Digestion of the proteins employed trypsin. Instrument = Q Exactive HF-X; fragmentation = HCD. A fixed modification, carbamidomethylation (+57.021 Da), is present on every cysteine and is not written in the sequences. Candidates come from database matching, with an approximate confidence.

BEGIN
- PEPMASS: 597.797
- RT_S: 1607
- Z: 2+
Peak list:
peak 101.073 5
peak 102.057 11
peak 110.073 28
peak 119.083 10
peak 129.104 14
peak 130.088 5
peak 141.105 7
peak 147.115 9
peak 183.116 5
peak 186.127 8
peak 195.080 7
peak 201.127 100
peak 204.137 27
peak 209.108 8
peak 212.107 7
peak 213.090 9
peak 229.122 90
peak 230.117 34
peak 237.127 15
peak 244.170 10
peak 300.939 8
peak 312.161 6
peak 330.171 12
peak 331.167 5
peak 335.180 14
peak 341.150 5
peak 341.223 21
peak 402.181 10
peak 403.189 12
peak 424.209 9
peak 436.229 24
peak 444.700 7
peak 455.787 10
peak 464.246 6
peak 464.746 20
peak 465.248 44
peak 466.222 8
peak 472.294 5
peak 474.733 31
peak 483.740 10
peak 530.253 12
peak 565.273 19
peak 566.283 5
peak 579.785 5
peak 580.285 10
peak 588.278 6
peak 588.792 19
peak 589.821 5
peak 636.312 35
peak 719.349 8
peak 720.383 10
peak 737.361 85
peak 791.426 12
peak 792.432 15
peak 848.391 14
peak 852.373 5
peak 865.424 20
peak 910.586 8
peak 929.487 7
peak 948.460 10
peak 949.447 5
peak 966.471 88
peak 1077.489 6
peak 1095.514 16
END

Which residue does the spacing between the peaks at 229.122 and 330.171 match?
The gap amounts to 101.049; the matching residue is threonine (T) at residue mass 101.048.

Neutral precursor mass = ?
It comes to 1193.579 Da, via (m/z − 1.00728) × 2.

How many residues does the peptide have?
The peptide has 11 residues.

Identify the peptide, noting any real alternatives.
VETQTAETMGK 99%

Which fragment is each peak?
101.073 -> immonium Q; 102.057 -> immonium E; 129.104 -> y1-H2O; 130.088 -> y1-NH3; 147.115 -> y1; 186.127 -> y2-H2O; 201.127 -> a2; 204.137 -> y2; 212.107 -> TQ-H2O internal; 229.122 -> b2; 230.117 -> TQ internal; 312.161 -> b3-H2O; 330.171 -> b3; 331.167 -> TQT internal; 335.180 -> y3; 403.189 -> TAET internal; 424.209 -> y8-H2O^2+; 436.229 -> y4; 474.733 -> y9-H2O^2+; 483.740 -> y9^2+; 565.273 -> y5; 588.792 -> p-H2O^2+; 636.312 -> y6; 719.349 -> y7-H2O; 737.361 -> y7; 848.391 -> y8-NH3; 865.424 -> y8; 948.460 -> y9-H2O; 949.447 -> y9-NH3; 966.471 -> y9; 1095.514 -> y10

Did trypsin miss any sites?
The peptide contains none.

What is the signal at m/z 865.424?
Peak at m/z 865.424, assigned y8: the last 8 residues (QTAETMGK), charge 1+.

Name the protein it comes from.
Nucleoid-associated protein BTBSAS_60042 (yaaK, A0A1D2KFA5, Brochothrix thermosphacta), residues 85 to 95.

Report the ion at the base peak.
The ion observed at m/z 201.127 is a2. It represents the first 2 residues (VE), charge 1+, minus CO.